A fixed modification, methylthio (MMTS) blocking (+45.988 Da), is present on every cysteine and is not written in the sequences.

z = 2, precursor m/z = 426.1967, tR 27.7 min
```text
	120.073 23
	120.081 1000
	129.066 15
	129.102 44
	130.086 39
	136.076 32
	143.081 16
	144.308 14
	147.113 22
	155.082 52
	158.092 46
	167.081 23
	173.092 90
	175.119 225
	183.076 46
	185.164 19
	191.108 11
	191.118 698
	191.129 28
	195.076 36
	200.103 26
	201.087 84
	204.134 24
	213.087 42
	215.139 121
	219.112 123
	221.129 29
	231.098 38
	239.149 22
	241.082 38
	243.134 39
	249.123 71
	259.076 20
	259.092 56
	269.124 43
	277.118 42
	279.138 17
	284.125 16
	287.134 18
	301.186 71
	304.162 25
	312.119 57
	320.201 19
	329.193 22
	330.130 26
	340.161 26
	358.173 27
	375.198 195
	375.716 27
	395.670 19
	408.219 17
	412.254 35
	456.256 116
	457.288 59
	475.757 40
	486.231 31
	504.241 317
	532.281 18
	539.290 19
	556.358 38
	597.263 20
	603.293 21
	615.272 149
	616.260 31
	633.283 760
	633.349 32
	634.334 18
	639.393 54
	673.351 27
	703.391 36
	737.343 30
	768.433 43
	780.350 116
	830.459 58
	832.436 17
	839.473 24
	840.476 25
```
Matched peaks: 120.081 is immonium F | 158.092 is y1-NH3 | 173.092 is internal EA-CO | 175.119 is y1 | 183.076 is internal EA-H2O | 191.118 is a2 | 201.087 is internal EA | 219.112 is b2 | 231.098 is internal EE-CO | 241.082 is internal EE-H2O | 249.123 is internal FE-CO | 259.092 is internal EE | 277.118 is internal FE | 287.134 is y2-NH3 | 304.162 is y2 | 312.119 is internal EEA-H2O | 330.130 is internal EEA | 358.173 is y3-NH3 | 375.198 is y3 | 486.231 is y4-H2O | 504.241 is y4 | 615.272 is y5-H2O | 616.260 is y5-NH3 | 633.283 is y5 | 780.350 is y6
Ranked matches:
  AFEEAER [99%]
Formula: C36H54N10O14 | Theoretical neutral mass: 850.3821 Da | Mass error: -3.8 ppm | Matched intensity: 72% | Backbone bonds with an ion: 6 of 6 | Organism: Marchantia polymorpha

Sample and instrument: The biological source of the sample is Marchantia polymorpha. Digestion: trypsin. Acquisition: HCD on Orbitrap Exploris 480.